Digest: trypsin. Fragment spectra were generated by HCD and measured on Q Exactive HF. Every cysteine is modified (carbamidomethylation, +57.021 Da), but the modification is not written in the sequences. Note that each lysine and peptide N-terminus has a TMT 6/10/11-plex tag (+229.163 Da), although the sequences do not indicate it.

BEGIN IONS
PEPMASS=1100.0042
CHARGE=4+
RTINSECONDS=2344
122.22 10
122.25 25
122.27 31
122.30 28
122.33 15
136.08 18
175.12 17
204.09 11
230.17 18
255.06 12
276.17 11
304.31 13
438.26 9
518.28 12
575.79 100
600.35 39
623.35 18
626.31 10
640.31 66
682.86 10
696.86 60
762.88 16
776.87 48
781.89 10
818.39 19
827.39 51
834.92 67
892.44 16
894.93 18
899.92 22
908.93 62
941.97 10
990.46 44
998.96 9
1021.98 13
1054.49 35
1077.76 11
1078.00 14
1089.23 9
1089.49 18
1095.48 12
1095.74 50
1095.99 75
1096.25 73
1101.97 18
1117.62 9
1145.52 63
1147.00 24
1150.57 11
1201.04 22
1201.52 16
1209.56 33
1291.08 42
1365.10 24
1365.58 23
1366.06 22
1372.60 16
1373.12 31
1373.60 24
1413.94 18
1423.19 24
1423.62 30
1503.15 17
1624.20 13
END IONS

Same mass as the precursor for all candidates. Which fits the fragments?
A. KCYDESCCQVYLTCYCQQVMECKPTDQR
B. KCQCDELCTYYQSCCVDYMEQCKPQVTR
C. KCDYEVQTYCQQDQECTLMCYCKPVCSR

Choose B, KCQCDELCTYYQSCCVDYMEQCKPQVTR.

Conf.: high, 99%
Annotated peaks:
175.12  y1
276.17  y2
600.35  y5
1117.62  y7
623.35  y8(2+)
834.92  y11(2+)
892.44  y12(2+)
941.97  y13(2+)
1021.98  y14(2+)
1145.52  y16(2+)
1209.56  y17(2+)
1291.08  y18(2+)
1372.60  y19(2+)
1503.15  y21(2+)
1624.20  y23(2+)
438.26  b3(2+)
518.28  b4(2+)
1150.57  b5
575.79  b5(2+)
640.31  b6(2+)
696.86  b7(2+)
776.87  b8(2+)
827.39  b9(2+)
908.93  b10(2+)
990.46  b11(2+)
1054.49  b12(2+)
1365.10  b17(2+)
1201.04  y17-NH3(2+)
818.39  b9-H2O(2+)
899.92  b10-H2O(2+)
1089.49  b13-NH3(2+)
1095.74  prec-NH3(4+)
136.08  imm(Y)
230.17  whole tag
1095.99  prec-NH3(4+) 13C
1096.25  prec-NH3(4+) 13C2